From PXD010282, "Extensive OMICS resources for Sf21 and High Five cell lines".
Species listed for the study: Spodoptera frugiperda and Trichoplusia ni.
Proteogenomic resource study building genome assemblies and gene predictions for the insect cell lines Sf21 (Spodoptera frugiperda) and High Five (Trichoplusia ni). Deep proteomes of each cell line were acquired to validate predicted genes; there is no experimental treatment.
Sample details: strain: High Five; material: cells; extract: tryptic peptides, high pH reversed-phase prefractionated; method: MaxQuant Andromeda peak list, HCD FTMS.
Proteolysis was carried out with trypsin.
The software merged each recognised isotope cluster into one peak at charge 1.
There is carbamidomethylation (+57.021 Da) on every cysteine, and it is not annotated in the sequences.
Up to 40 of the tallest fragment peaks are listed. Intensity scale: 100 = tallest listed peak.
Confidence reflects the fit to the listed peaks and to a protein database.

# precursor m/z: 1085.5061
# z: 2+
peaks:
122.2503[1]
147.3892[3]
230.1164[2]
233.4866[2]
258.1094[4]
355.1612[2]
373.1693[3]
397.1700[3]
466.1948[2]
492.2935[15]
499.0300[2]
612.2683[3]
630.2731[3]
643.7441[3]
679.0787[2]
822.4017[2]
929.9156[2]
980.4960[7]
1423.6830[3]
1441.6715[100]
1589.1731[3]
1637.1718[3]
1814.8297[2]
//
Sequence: QEVGSEVPNSYASSGADAFVR
ID confidence: 90%
Chemical formula: C92H140N26O35
Precursor error: +0.1 ppm
Explained intensity: 78%
Bonds covered: 5 of 20
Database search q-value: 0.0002
Protein: Elongation of very long chain fatty acids protein (LOC113502299, A0A7E5WGW9)
Measured neutral mass: 2168.998 Da
Annotation: 230.1164 a2; 258.1094 b2; 373.1693 int(EVGS); 397.1700 b4-NH3; 492.2935 y4; 612.2683 b6-H2O; 630.2731 b6; 822.4017 y8; 1441.6715 y14